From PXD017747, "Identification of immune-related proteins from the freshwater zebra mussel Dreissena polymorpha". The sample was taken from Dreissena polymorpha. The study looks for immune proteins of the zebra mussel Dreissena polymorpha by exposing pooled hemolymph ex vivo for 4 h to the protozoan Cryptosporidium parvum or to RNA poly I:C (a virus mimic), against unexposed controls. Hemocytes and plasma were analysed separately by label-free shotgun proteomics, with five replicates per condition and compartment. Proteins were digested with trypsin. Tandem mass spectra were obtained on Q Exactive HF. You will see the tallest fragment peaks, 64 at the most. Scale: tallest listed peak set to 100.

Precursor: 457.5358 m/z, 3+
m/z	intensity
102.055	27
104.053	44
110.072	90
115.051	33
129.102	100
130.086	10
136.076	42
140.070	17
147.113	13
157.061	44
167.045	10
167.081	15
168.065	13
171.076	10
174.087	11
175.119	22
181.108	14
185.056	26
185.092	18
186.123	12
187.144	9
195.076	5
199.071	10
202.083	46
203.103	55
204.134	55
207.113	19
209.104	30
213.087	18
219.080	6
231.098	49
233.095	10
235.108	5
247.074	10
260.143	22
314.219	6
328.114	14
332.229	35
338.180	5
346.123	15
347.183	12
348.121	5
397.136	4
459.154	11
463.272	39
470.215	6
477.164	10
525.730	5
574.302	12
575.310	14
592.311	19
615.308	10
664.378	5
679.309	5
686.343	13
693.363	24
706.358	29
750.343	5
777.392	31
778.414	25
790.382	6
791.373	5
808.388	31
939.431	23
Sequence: SNTEMDTEMKGK
Certainty: 0.99
Modified residues: none | Mass error: +0.1 ppm | Bonds covered: 9 of 11 | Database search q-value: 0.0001 | Observed mass: 1369.586 Da
Fragment assignments: immonium E at 102.055 | immonium M at 104.053 | y1-H2O at 129.102 | y1-NH3 at 130.086 | y1 at 147.113 | a2 at 174.087 | b2-NH3 at 185.056 | y2-H2O at 186.123 | b2 at 202.083 | y2 at 204.134 | y3-H2O at 314.219 | internal-DTE-H2O at 328.114 | y3 at 332.229 | y6-H2O 2+ at 338.180 | internal-DTE at 346.123 | y6 2+ at 347.183 | internal-MDT at 348.121 | y4 at 463.272 | y8 2+ at 470.215 | internal-TEMD at 477.164 | y9-H2O 2+ at 525.730 | y5-H2O at 574.302 | y5 at 592.311 | y6 at 693.363 | y7-H2O at 790.382 | y7-NH3 at 791.373 | y7 at 808.388 | y8 at 939.431